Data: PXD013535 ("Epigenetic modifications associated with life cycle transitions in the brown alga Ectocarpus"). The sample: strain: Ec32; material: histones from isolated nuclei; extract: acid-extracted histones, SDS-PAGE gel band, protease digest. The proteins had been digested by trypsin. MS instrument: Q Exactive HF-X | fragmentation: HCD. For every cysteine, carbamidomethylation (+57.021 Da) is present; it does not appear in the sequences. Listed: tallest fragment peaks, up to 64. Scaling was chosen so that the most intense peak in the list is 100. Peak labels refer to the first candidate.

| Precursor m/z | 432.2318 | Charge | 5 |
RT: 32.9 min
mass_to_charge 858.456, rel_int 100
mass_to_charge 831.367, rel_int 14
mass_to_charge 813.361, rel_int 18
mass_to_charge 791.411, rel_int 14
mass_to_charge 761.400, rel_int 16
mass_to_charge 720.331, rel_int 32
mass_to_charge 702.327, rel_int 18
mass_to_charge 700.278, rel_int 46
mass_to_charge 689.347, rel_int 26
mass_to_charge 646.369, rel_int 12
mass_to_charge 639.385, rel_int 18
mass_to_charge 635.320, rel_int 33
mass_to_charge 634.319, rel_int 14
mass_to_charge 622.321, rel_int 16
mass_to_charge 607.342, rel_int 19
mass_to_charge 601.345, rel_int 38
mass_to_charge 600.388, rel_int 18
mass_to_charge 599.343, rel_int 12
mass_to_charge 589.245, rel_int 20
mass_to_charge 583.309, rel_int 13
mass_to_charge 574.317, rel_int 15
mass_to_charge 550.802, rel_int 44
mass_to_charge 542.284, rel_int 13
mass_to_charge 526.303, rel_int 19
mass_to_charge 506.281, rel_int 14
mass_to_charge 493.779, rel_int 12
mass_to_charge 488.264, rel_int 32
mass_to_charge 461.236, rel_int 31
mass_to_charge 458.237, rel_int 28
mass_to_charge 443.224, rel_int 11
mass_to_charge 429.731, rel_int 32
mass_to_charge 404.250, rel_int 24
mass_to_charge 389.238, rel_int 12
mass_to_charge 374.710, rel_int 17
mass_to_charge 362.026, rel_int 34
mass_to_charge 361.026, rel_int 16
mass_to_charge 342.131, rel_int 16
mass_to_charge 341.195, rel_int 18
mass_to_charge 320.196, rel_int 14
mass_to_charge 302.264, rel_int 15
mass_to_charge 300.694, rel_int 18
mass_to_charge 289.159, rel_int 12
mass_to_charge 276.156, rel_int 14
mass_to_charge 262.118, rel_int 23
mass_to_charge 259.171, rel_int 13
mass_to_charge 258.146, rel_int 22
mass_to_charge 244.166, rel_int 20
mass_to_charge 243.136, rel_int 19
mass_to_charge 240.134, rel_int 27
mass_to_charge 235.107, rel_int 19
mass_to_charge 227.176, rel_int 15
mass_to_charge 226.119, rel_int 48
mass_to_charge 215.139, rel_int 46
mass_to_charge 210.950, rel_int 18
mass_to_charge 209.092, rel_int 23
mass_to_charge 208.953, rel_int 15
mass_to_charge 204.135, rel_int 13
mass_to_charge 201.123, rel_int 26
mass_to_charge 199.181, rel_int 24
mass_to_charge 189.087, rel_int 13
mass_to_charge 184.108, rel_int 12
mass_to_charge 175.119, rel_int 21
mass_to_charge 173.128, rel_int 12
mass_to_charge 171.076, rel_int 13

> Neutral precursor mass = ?
2156.123 Da, obtained as 5 × (m/z − 1.00728).

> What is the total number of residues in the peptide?
Length: 18 residues.

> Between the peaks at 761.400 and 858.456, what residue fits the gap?
A difference of 97.056 is observed; it matches proline (P), residue mass 97.053.

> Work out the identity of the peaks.
y2 (276.16), y3 (404.25), y4^2 (259.17), y5 (646.37), y6 (761.40), y7 (858.46), y7^2 (429.73), y8^2 (493.78), y9^2 (550.80), y10^2 (607.34), b2 (243.14), b7 (831.37), y2-H2O (258.15), y9-NH3^2 (542.28), b7-H2O (813.36), a2 (215.14), int. PDE (342.13), int. PDEIK (583.31)

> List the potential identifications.
IESEKEDLINKPDEIKEK
Chance of being right: 99%